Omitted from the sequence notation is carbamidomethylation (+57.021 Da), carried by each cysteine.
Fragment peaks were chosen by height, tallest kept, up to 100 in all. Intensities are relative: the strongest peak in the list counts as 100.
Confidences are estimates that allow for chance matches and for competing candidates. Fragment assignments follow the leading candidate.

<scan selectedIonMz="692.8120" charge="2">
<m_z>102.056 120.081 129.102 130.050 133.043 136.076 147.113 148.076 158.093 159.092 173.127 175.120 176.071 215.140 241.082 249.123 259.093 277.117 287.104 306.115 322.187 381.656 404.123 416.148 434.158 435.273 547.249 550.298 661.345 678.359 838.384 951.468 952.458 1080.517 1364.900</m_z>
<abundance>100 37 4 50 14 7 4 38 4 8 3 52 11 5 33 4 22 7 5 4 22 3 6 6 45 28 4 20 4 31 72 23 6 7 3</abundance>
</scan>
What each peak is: y1 +R = 175.120 | y2 +F = 322.187 | y3 +L = 435.273 | y4 +D = 550.298 | y5 +Q = 678.359 | y6 +C = 838.384 | y7 +L = 951.468 | y8 +E = 1080.517 | b1 +[Formyl]-F = 176.071 | b3 +EE = 434.158 | y1-NH3 = 158.093 | b2-H2O = 287.104 | b3-H2O = 416.148 | a1 = 148.076 | a2 = 277.117 | internal-EE-H2O = 241.082 | internal-EE = 259.093 | internal-CQD = 404.123 | E immonium = 102.056 | F immonium = 120.081 | C(cam) immonium = 133.043
Best candidate: [Formyl]-FEELCQDLFR, strong, 90%
Calculated mass: 1383.6129 Da; Mass error: -2.5 ppm; Bond coverage: 9 of 9; Order not fixed by the main ion series: none

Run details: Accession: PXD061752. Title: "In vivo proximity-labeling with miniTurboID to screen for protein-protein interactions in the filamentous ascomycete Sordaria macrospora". The biological source of the sample is Sordaria macrospora. Protease used: trypsin. Data were collected on Q Exactive HF. The peak lists were processed by MaxQuant, which moves fragments of known charge to their 1+ m/z.